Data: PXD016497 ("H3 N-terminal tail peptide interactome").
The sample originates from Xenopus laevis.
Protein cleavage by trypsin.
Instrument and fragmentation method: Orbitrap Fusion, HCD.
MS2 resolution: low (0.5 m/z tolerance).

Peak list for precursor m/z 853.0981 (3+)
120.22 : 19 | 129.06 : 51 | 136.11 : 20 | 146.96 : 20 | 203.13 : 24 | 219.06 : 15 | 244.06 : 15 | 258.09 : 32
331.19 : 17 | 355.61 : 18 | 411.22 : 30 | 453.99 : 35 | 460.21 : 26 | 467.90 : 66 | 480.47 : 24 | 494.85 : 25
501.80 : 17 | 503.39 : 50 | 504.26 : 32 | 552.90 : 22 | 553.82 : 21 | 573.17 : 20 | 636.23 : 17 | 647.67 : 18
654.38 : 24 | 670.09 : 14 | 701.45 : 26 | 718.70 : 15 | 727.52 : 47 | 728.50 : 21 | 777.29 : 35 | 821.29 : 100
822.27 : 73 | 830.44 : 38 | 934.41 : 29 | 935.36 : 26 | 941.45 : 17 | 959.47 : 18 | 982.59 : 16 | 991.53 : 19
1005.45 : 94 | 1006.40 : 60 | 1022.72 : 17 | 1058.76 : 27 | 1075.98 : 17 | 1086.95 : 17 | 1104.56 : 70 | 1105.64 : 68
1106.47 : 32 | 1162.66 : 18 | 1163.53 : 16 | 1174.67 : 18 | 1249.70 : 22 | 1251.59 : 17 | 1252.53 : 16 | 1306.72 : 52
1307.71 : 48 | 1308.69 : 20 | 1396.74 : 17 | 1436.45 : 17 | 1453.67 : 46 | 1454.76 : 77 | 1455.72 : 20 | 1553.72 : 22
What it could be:
1. NSRYDGQIAVFGSGFQEQLGKQK | 0.99
Modified residues: none; Elemental formula: C112H173N33O36; Precursor mass error: +0.1 ppm; Cleavages seen: 12 of 22; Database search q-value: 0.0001; Measured neutral mass: 2556.272 Da
Peak labels: y1-H2O at 129.06; Imm-Y at 136.11; y1 at 146.96; y2-NH3 at 258.09; y4 at 460.21; b8^2 at 467.90; b9^2 at 503.39; b10^2 at 552.90; b5 at 636.23; y6 at 701.45; y13^2 at 727.52; y14^2 at 777.29; b7 at 821.29; y7 at 830.44; b8 at 934.41; y8-NH3 at 941.45; b9 at 1005.45; b9 iso1 at 1006.40; b10 at 1104.56; y10 at 1162.66; y10 iso1 at 1163.53; y11 at 1249.70; b11 at 1251.59; b11 iso1 at 1252.53; y12 at 1306.72; y12 iso1 at 1307.71; y13 at 1453.67